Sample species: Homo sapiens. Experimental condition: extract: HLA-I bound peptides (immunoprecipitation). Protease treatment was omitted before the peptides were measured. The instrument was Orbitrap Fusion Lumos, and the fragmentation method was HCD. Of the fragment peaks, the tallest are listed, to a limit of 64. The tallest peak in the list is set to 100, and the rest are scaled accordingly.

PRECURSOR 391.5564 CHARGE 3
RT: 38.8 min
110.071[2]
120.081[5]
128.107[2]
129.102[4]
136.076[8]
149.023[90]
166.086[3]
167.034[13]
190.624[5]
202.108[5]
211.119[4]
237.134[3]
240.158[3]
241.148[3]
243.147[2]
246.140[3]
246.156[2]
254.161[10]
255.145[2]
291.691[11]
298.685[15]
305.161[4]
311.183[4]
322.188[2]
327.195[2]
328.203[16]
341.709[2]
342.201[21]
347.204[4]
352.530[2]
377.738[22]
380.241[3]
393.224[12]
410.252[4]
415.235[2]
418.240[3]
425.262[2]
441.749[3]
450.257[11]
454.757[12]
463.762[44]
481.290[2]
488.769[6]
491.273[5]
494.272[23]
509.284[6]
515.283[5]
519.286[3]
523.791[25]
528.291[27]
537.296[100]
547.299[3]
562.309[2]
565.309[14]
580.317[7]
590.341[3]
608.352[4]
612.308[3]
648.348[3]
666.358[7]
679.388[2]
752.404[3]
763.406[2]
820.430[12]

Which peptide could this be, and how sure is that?
VPRGPTATARF (very high)

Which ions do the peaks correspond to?
y(1)+ = 166.086, y(2)+ = 322.188, y(3)+ = 393.224, y(4)+ = 494.272, y(5)+ = 565.309, y(6)+ = 666.358, y(7)+ = 763.406, y(8)+ = 820.430, y(9)++ = 488.769, y(10)++ = 537.296, b(4)+ = 410.252, b(6)+ = 608.352, b(7)+ = 679.388, y(2)-NH3+ = 305.161, y(5)-H2O+ = 547.299, y(6)-H2O+ = 648.348, y(10)-H2O++ = 528.291, b(6)-H2O+ = 590.341, internal-PRG = 311.183, internal-PRGPT = 509.284, internal-PRGPTA = 580.317, F immonium = 120.081

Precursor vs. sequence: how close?
Calculation gives m/z 391.5560, hence an error of +1.0 ppm.

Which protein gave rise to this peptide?
Heat shock protein beta-8 (HSPB8, Q9UJY1), residues 69 to 79.

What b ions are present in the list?
b4, b6 and b7.